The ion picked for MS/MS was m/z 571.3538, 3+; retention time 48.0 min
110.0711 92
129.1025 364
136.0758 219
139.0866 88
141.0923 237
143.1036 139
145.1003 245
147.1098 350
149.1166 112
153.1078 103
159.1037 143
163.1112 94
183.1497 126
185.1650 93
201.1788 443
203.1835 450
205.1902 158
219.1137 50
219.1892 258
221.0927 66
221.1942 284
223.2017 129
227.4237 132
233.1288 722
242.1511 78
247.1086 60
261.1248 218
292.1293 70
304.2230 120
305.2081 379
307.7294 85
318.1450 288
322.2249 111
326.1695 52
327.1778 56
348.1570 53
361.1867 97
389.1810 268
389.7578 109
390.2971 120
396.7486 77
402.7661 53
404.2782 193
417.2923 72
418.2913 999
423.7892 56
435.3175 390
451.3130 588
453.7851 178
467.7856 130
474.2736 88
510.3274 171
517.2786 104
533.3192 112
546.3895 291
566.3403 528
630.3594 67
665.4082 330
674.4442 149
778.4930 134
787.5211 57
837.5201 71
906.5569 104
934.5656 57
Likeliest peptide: LK(+304.21)PYGALVDK(+304.21) (0.99)
Elemental formula: C66[13C]14H134N18[15N]2O20 | Monoisotopic mass: 1711.0494 Da | Error: -5.7 ppm | Bonds covered: 7 of 9 | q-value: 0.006 | Order not shown by the fragments: L1-K2, G5-A6
Matched peaks: y_1 at 451.3130, y_2 at 566.3403, y_3 at 665.4082, b_2 at 546.3895, int. PYG at 318.1450, int. PYGA at 389.1810, imm(Y) at 136.0758, y_6++ at 453.7851, y_4 at 778.4930, b_6++ at 467.7856, b_3++ at 322.2249, y_4++ at 389.7578, y_6 at 906.5569, int. GAL at 242.1511, int. YGA at 292.1293, b_6 at 934.5656

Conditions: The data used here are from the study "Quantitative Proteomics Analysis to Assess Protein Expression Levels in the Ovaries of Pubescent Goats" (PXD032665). This sample is of Capra hircus origin. Sample details: strain: Anhui white goat; material: ovary; itraq mix: prepubertal and pubertal ovaries. The protease here was trypsin. The measurements were made on Q Exactive HF.